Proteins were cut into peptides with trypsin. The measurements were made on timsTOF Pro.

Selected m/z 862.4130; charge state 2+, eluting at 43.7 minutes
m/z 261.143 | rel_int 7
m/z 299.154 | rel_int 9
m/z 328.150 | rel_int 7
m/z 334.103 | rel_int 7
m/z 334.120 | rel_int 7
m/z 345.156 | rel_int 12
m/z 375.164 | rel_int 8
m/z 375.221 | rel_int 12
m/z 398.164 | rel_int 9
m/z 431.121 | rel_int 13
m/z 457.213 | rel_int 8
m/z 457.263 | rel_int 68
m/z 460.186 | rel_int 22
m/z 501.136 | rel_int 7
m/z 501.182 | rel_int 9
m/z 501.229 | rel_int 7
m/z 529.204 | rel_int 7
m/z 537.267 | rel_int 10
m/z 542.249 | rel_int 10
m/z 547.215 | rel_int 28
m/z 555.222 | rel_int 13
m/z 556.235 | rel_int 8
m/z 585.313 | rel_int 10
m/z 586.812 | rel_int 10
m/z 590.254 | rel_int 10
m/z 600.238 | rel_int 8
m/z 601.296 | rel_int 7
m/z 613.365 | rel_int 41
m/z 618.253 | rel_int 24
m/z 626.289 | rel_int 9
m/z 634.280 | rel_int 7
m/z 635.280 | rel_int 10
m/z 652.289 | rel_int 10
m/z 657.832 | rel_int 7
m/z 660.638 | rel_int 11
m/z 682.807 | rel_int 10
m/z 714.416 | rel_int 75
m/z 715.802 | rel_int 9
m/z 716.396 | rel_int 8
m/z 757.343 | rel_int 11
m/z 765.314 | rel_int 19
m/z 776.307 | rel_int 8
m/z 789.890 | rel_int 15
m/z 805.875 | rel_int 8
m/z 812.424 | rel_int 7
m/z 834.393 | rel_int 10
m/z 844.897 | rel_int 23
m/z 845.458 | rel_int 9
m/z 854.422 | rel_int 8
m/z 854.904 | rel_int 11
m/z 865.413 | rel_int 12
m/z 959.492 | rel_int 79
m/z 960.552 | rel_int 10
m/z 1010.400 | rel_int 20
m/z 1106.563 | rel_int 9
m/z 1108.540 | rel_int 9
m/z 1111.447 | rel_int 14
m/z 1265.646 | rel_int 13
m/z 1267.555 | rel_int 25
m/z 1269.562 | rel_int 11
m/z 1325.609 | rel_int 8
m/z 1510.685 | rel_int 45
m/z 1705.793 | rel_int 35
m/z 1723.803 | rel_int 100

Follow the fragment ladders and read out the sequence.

The uncharged mass of the precursor at m/z 862.4130 (2+) is 1722.811 Da.

y-ion ladder, read starting at the C-terminus, from H2O plus a proton (19.018):
y2 261.143: +242.125 = a gap that fits E + L/I, or K + N (order open)
y4 457.263: +196.120 = a gap that fits P + V (order open)
y5 613.365: +156.102 = R
y6 714.416: +101.051 = T
y7 845.458: +131.042 = M
y8 959.492: +114.034 = N
y9 1106.563: +147.071 = F
y? 1510.685: +404.122 = a gap (residues unknown)
From the last y ion up to MH+: 213.13 = a gap that fits G + R (order open)

The b series is read from the N-terminus and starts from a proton (1.007):
b? 345.156: +344.149 = a gap (residues unknown)
b? 460.186: +115.030 = D
b? 547.215: +87.029 = S
b? 618.253: +71.038 = A
b? 765.314: +147.061 = F
b? 1010.400: +245.086 = a gap that fits M + N (order open)
b? 1111.447: +101.047 = T
b? 1267.555: +156.108 = R

Between the cleavages of b 345.156 and y 1510.685, by the precursor mass: 131.01 = M

Putting the steps together: [213.13]MDSAFNMTR[196.120][242.125]. This is not a full sequence.

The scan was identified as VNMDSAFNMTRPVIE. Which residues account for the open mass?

- VN: calculated 213.111, observed 213.13
- PV: calculated 196.121, observed 196.120
- IE: calculated 242.127, observed 242.125
Peptide mass: 1722.807 Da (calculated).

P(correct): 99%
Fragment matches: 261.143 [y2], 457.263 [y4], 613.365 [y5], 714.416 [y6], 845.458 [y7], 959.492 [y8], 1106.563 [y9], 1510.685 [y13], 345.156 [b3], 460.186 [b4], 547.215 [b5], 618.253 [b6], 765.314 [b7], 1010.400 [b9], 1111.447 [b10], 1267.555 [b11], 634.280 [b11^2], 682.807 [b12^2], 529.204 [b5-18], 600.238 [b6-18], 590.254 [a6], 1723.803 [parent], 334.103 [internal-MDS]